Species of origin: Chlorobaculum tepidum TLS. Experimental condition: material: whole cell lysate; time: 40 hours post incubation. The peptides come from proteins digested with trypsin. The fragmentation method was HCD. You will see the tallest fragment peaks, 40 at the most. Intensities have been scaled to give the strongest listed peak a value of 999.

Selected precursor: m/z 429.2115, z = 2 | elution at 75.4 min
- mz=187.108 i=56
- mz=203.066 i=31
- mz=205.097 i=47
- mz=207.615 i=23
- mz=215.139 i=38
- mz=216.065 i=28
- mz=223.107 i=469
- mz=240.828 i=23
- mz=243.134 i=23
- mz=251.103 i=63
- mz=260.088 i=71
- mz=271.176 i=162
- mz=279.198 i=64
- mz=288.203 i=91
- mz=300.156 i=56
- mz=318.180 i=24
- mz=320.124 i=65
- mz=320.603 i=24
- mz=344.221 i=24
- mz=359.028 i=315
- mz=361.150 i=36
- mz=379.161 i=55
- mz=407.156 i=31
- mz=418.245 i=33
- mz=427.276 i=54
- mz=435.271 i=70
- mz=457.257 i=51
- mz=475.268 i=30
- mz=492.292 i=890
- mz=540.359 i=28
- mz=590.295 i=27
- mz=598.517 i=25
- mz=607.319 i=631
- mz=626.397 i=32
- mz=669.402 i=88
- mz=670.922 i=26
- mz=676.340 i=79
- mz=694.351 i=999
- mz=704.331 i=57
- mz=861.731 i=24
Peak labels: 288.20 (y2 +LR), 435.27 (y3 +F), 492.29 (y4 +G), 607.32 (y5 +D), 694.35 (y6 +S), 251.10 (b2 +YS), 271.18 (y2-17), 418.25 (y3-17), 475.27 (y4-17), 590.30 (y5-17), 676.34 (y6-18), 223.11 (a2), 203.07 (SD internal), 205.10 (GF internal), 260.09 (SDG internal), 318.18 (GFL internal), 320.12 (DGF internal), 407.16 (SDGF internal)
Top hit: YSDGFLR
P(correct): 99%
Monoisotopic mass: 856.4079 Da; Precursor error: +0.6 ppm; Matched intensity: 77%; Bond coverage: 5 of 6; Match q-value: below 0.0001; From protein: Sulfite reductase, dissimilatory-type, beta subunit (dsrB-1, Q8KE39); Protein positions: 80-86; Precursor neutral mass: 856.408 Da; Residues whose order the peaks leave open: L6-R7